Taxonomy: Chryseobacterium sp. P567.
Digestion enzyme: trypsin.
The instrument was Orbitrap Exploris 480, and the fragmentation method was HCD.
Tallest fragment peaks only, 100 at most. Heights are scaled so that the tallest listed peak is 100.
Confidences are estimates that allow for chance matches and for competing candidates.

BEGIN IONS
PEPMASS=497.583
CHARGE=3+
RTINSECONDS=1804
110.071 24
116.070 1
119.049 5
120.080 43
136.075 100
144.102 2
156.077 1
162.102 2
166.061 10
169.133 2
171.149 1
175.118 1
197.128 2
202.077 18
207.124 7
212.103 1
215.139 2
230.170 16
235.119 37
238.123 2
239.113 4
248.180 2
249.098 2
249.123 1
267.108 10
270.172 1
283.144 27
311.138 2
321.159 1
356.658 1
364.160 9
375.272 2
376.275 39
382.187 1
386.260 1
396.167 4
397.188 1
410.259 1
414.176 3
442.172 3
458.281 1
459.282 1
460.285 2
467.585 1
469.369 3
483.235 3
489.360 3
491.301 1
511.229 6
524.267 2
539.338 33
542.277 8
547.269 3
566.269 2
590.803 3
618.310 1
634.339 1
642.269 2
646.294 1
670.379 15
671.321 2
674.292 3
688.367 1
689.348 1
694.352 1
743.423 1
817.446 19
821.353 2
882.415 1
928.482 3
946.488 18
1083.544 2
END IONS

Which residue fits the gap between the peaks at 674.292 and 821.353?
The two peaks differ by 147.061; this matches phenylalanine (F), residue mass 147.068.

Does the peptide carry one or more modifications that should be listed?
Yes, this peptide carries a TMT 6/10/11-plex tag on K9.

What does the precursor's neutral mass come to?
The neutral mass is 1489.727 Da, from (m/z − 1.00728) × 3.

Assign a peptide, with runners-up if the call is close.
YFPHEFMYK[+229.1629] (confidence 99%)

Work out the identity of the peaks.
110.071 -> imm H, 120.080 -> imm F, 136.075 -> imm Y, 207.124 -> PH-CO internal, 230.170 -> intact tag, 235.119 -> PH internal, 239.113 -> HE-CO internal, 249.098 -> HE-H2O internal, 267.108 -> HE internal, 270.172 -> y2²⁺, 283.144 -> a2, 311.138 -> b2, 364.160 -> PHE internal, 376.275 -> y1, 382.187 -> FPH internal, 396.167 -> HEF-H2O internal, 414.176 -> HEF internal, 511.229 -> FPHE internal, 539.338 -> y2, 542.277 -> y6²⁺, 590.803 -> y7²⁺, 642.269 -> PHEFM internal, 646.294 -> a5, 670.379 -> y3, 674.292 -> b5, 817.446 -> y4, 821.353 -> b6, 928.482 -> y5-H2O, 946.488 -> y5, 1083.544 -> y6